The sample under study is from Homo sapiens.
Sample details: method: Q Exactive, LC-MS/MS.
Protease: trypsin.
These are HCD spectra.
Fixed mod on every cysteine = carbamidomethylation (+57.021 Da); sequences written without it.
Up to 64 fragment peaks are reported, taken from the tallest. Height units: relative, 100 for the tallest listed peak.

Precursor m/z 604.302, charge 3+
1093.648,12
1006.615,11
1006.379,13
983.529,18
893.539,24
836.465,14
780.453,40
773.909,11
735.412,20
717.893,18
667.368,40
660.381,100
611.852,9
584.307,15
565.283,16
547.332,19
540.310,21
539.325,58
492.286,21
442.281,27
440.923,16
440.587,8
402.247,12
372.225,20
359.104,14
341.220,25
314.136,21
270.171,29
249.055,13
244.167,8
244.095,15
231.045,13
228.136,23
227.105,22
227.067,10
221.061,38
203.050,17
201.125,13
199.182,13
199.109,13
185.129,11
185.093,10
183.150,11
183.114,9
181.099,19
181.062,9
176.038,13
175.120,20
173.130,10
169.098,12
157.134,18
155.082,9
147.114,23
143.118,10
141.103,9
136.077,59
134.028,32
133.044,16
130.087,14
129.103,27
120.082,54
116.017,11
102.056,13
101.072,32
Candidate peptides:
  CSQ[+0.9840]DPESLLLQHNLR [0.99]
PTMs: deamidation on Q3
Molecular formula: C75H123N23O27S
Calculated mass: 1809.8679 Da
From protein: Signal transducer and activator of transcription 2 (STAT2, P52630)
Location: 74-88
Taxon: Homo sapiens
Precursor neutral mass: 1809.884 Da
Order not shown by the fragments: C1-Q3, Q11-H12, N13-L14
Assigned peaks: 101.07 [imm(Q)] | 102.06 [imm(E)] | 133.04 [a1] | 175.12 [y1] | 314.14 [internal PES] | 359.10 [b3-H2O] | 402.25 [y3] | 540.31 [internal PESLL] | 547.33 [y9²⁺] | 611.85 [y10²⁺] | 660.38 [y11²⁺] | 667.37 [y5] | 717.89 [y12²⁺] | 773.91 [y13-NH3²⁺] | 780.45 [y6] | 893.54 [y7] | 1006.62 [y8] | 1093.65 [y9]